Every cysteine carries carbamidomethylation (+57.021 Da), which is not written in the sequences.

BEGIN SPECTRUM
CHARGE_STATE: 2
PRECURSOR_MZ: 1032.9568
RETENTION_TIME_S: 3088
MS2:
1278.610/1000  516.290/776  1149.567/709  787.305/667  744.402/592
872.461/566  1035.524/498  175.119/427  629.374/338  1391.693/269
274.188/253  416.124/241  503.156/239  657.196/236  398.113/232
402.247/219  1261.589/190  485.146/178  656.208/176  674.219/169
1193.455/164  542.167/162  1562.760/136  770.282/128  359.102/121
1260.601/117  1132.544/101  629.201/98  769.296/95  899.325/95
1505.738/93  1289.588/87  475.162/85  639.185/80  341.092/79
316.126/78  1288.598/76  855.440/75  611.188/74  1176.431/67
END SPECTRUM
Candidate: CN[Ammonia-loss]TGSGNIENYQDINQVR, likely, 75%
Matched peaks: y1 = 175.119 | y2 = 274.188 | int(GSGN) = 316.126 | b3-H2O = 341.092 | b3 = 359.102 | b4-H2O = 398.113 | y3 = 402.247 | b4 = 416.124 | a5 = 475.162 | b5-H2O = 485.146 | b5 = 503.156 | y4 = 516.290 | b6-H2O = 542.167 | y5 = 629.374 | b7-H2O = 656.208 | b7-NH3 = 657.196 | b7 = 674.219 | y6 = 744.402 | b8-H2O = 769.296 | b8-NH3 = 770.282 | b8 = 787.305 | y7-NH3 = 855.440 | y7 = 872.461 | b9-NH3 = 899.325 | y8 = 1035.524 | y9-NH3 = 1132.544 | y9 = 1149.567 | b11-NH3 = 1176.431 | b11 = 1193.455 | y10-H2O = 1260.601 | y10-NH3 = 1261.589 | y10 = 1278.610 | y11 = 1391.693 | y12 = 1505.738 | y13 = 1562.760

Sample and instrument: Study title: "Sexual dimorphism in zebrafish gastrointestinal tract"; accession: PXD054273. organism=Danio rerio. Sample conditions: material: gastrointestinal tract. The digesting enzyme was trypsin. For these measurements the instrument was Q Exactive HF and fragmentation was done by HCD.